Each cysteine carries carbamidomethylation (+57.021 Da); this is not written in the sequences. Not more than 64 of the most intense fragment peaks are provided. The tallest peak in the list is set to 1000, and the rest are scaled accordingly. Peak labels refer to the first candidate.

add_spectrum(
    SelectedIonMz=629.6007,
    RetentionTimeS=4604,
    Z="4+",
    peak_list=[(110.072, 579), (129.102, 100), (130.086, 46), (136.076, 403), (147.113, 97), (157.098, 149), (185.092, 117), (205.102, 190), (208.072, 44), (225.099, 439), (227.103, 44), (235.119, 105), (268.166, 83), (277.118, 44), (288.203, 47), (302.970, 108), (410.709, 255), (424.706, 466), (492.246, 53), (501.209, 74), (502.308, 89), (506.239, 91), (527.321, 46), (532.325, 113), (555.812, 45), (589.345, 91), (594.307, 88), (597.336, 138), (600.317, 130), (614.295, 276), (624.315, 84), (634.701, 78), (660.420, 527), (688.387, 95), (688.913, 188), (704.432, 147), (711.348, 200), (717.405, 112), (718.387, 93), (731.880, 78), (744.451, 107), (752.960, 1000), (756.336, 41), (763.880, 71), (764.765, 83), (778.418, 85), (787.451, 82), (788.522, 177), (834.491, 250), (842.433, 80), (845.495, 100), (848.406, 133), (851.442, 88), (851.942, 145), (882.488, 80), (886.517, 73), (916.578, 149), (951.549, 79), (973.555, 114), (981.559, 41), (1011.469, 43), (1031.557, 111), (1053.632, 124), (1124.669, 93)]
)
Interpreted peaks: 147.113 [y(1) +K]; 660.420 [y(5)]; 788.522 [y(6) +K]; 916.578 [y(7) +Q]; 1053.632 [y(8) +H]; 527.321 [y(8)^2]; 1124.669 [y(9) +A]; 704.432 [y(12)^2 +GLL]; 752.960 [y(13)^2 +P]; 502.308 [y(13)^3]; 834.491 [y(14)^2 +Y]; 951.549 [y(16)^2 +PH]; 634.701 [y(16)^3]; 225.099 [b(2) +SH]; 501.209 [b(4) +FE]; 614.295 [b(5) +L]; 711.348 [b(6) +P]; 848.406 [b(7) +H]; 424.706 [b(7)^2]; 1011.469 [b(8) +Y]; 506.239 [b(8)^2]; 731.880 [b(13)^2]; 129.102 [y(1)-18]; 130.086 [y(1)-17]; 744.451 [y(13)-17^2]; 235.119 [internal-PH]; 268.166 [internal-PGL]; 277.118 [internal-FE]; 589.345 [internal-PGLLAH]; 110.072 [immonium H]; 136.076 [immonium Y]
Proposed peptides:
1. SHFELPHYPGLLAHQKPFIRK	0.99
Mods: none
Theoretical neutral mass: 2514.3648 Da
Error: +3.5 ppm
Bond coverage: 13 of 20

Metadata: Taxon: Homo sapiens. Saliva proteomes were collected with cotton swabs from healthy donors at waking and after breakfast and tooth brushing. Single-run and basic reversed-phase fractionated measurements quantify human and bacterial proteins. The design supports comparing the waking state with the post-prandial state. Sample details: material: saliva; clinical group: healthy. The sample was digested using trypsin. Peptide fragmentation: HCD.